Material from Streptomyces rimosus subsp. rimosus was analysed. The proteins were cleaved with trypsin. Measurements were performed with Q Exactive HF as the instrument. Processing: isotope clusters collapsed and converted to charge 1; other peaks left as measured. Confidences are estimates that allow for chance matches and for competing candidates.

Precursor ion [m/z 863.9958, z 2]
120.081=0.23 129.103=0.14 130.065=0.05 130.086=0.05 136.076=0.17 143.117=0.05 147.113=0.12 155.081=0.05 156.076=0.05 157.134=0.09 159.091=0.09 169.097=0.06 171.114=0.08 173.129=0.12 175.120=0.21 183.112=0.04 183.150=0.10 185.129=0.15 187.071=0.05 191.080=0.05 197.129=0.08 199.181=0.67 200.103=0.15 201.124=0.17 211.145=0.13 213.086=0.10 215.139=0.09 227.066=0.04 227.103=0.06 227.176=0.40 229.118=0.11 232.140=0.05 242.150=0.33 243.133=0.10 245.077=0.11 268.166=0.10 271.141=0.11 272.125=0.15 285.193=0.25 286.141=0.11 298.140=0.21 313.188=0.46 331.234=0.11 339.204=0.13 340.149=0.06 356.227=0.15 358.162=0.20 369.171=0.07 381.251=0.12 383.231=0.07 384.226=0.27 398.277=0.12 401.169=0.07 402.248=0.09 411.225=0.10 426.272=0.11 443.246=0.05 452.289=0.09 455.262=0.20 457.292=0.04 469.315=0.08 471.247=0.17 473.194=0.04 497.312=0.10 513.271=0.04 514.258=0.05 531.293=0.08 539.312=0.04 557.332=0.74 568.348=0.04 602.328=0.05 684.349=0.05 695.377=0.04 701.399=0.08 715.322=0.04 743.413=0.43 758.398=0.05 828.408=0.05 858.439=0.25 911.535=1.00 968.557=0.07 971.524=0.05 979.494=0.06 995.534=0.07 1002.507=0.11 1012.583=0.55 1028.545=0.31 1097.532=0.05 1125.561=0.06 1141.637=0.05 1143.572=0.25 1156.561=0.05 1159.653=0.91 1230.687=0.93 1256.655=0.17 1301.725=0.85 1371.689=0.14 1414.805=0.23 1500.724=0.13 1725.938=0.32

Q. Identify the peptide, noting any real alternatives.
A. LAGALAAFTPLGLEVAGR
Estimated probability: 99%

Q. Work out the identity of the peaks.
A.
- imm F, 120.081
- int. LG-CO, 143.117
- a2, 157.134
- int. LG, 171.114
- y1, 175.120
- int. PL-CO, 183.150
- b2, 185.129
- int. AGA, 200.103
- int. EV-CO, 201.124
- int. PL, 211.145
- int. LE-CO, 215.139
- int. EV, 229.118
- y2, 232.140
- b3, 242.150
- int. LE, 243.133
- int. PLG, 268.166
- a4, 285.193
- b4, 313.188
- int. PLGL, 381.251
- a5, 398.277
- y4, 402.248
- b5, 426.272
- a6, 469.315
- b6, 497.312
- y5, 531.293
- b7, 568.348
- y7, 701.399
- y9, 911.535
- y10, 1012.583
- y11-H2O, 1141.637
- y11, 1159.653
- y12, 1230.687
- y13, 1301.725
- y14, 1414.805